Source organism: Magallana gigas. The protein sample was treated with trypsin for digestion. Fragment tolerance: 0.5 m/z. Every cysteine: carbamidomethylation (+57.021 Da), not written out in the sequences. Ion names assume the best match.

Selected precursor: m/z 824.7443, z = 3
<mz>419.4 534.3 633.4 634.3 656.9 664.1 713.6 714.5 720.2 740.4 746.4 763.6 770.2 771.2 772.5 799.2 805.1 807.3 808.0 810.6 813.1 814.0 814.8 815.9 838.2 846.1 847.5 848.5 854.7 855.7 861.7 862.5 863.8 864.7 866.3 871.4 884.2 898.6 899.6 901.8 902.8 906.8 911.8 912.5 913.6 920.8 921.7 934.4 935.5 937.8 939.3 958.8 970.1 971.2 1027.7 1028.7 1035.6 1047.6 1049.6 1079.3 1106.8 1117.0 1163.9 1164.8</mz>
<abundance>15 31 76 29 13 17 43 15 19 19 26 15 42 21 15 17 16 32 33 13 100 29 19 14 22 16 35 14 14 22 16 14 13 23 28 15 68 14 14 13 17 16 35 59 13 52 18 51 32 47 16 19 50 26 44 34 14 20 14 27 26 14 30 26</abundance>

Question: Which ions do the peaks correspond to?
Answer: 419.4 is y4 | 534.3 is y5 | 633.4 is y6 | 634.3 is y6 isotope | 656.9 is b10++ | 713.6 is b11++ | 746.4 is y7 | 770.2 is b12++ | 847.5 is y8 | 848.5 is y8 isotope | 920.8 is b15++ | 934.4 is y9 | 935.5 is y9 isotope | 970.1 is b16++ | 1027.7 is b17++ | 1035.6 is y18++ | 1047.6 is y10 | 1106.8 is b19++ | 1163.9 is b20++

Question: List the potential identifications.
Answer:
1. MRDFFEIVNCLLSTLVDSANK [99%]

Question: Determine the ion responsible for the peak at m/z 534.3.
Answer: That's y5 at m/z 534.3, in other words the last 5 residues (DSANK), charge 1+.

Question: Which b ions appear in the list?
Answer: b10, b11, b12, b15, b16, b17, b19 and b20.